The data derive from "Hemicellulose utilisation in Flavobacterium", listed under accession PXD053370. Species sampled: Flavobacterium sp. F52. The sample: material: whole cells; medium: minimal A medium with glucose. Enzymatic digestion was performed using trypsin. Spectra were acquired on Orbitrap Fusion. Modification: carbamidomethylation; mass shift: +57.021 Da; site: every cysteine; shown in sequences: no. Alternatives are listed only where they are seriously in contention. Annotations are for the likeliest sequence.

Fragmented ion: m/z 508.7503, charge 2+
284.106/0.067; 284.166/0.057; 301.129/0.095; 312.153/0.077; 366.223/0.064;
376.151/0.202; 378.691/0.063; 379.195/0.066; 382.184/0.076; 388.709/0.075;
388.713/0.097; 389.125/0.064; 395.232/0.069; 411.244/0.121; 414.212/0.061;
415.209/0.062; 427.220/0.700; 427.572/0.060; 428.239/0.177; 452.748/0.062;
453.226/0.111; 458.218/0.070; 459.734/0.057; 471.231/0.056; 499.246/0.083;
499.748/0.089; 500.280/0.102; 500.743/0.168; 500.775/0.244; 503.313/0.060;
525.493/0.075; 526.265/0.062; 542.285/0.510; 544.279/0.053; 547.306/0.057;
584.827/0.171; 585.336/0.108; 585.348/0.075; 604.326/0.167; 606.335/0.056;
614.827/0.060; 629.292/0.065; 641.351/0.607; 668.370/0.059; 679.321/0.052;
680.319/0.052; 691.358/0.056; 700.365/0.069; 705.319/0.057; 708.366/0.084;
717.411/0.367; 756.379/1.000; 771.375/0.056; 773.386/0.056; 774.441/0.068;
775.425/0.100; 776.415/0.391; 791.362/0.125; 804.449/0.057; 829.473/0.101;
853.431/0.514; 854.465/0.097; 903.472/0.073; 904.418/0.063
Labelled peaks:
* 411.244 = y3 +VHR
* 542.285 = y4 +M
* 641.351 = y5 +V
* 756.379 = y6 +D
* 378.691 = y6^2
* 853.431 = y7 +P
* 427.220 = y7^2
* 376.151 = b3 +YPD
* 705.319 = b6 +VMV
* 499.748 = prec-H2O^2
* 312.153 = internal PDV
* 679.321 = internal PDVMVH
Suggested sequence: YPDVMVHR (confidence 0.99)
Mods: none
Calculated mass: 1015.4909 Da
Intensity explained: 45%
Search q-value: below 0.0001
Residues whose order the peaks leave open: H7-R8
Likely co-fragmented peptide: YHLGLTADK, charge 2, m/z 509.27; its peaks: b2 301.129, b3 414.212, b4 471.231, y5 547.306, y6 604.326, y7 717.411, y8 854.465